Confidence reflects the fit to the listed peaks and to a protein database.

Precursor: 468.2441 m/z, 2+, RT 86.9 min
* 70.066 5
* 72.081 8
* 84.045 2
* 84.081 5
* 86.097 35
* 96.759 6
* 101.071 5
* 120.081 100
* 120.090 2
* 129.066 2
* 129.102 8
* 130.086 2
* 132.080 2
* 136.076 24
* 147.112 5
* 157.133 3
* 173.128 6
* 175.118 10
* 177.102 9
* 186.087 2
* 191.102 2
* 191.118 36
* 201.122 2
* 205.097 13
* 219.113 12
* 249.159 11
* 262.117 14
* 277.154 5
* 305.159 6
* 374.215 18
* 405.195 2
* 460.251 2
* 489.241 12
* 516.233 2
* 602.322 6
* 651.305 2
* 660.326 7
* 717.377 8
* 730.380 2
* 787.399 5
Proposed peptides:
1. FGGALDGAAR with an M+1 precursor - 85%
2. AFALQEEK - 10%
More than one sequence is compatible with the scan.
Formula: C40H63N13O13
Calculated monoisotopic mass: 933.4668 Da
Intensity explained: 57%
Precursor neutral mass: 934.474 Da (M+1 peak)
Fragment assignments for the first candidate:
175.12	y(1)+
374.22	y(4)+
489.24	y(5)+
602.32	y(6)+
730.38	y(8)+
787.40	y(9)+
205.10	b(2)+
262.12	b(3)+
177.10	a(2)+
101.07	int GA-CO
129.07	int GA
186.09	int GGA
86.10	imm L/I
120.08	imm F

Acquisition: This one is from Trichoplax sp. H2. Proteolysis: trypsin. MS instrument: Q Exactive | fragmentation: HCD.